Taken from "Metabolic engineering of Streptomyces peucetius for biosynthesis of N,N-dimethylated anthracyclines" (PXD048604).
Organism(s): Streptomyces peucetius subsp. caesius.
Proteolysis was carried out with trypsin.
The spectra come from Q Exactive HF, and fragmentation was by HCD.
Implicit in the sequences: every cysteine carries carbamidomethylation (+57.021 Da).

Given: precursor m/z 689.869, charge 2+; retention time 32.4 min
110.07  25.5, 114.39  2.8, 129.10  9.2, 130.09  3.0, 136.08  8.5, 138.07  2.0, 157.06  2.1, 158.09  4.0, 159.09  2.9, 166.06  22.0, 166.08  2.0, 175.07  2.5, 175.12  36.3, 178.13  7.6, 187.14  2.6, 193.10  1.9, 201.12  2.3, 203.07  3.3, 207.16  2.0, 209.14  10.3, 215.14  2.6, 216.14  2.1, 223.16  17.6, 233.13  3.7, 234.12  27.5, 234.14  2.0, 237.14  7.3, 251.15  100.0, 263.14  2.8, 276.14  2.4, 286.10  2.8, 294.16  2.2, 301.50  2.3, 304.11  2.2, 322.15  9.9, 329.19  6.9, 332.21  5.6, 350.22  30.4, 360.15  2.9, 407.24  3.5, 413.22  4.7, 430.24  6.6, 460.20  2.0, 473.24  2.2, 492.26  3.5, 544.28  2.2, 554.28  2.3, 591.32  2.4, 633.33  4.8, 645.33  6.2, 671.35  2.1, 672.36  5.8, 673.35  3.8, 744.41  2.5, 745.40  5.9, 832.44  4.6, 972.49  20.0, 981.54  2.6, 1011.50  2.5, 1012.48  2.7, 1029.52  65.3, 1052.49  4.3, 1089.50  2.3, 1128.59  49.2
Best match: LHVGPMVTNPGTR (prob. 99%)
Modified residues: none
Formula: C59H99N19O17S
Intensity explained: 68%
Backbone bonds with an ion: 9 of 12
Observed mass: 1377.723 Da
Order not shown by the fragments: P5-M6, P10-T12
Fragment matches: 175.12 [y1]; 430.24 [y4]; 544.28 [y5]; 645.33 [y6]; 744.41 [y7]; 972.49 [y9]; 1029.52 [y10]; 1128.59 [y11]; 633.33 [y12^2]; 251.15 [b2]; 350.22 [b3]; 407.24 [b4]; 158.09 [y1-NH3]; 413.22 [y4-NH3]; 1011.50 [y10-H2O]; 1012.48 [y10-NH3]; 332.21 [b3-H2O]; 223.16 [a2]; 201.12 [internal-VT]; 209.14 [internal-HV-CO]; 237.14 [internal-HV]; 110.07 [Imm-H]